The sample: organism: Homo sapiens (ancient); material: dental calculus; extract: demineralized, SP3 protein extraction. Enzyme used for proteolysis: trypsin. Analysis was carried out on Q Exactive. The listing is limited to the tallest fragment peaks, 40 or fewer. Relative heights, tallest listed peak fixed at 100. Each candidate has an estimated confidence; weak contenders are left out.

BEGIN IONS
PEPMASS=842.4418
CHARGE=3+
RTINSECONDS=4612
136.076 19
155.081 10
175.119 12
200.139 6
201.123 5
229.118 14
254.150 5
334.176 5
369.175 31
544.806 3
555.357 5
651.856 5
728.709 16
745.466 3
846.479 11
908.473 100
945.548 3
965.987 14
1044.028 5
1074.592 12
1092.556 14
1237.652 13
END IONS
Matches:
1. IDLPGVDPSTIDVDVEDRTLTVR [90%]
Mods: none
Calculated mass: 2524.3021 Da
Bonds covered: 9 of 22
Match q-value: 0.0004
Measured neutral mass: 2524.304 Da
Order not fixed by the main ion series: I1-D2, G5-V6, P8-D12, V13-D14, V15-D17, R18-V22
Marked peaks: 155.081 int. PG; 175.119 y1; 201.123 a2; 229.118 b2; 254.150 int. PGV; 369.175 int. PGVD; 544.806 y9^2+; 651.856 y11^2+; 728.709 y20^3+; 745.466 y6; 908.473 y16^2+; 965.987 y17^2+; 1044.028 y19^2+; 1092.556 y20^2+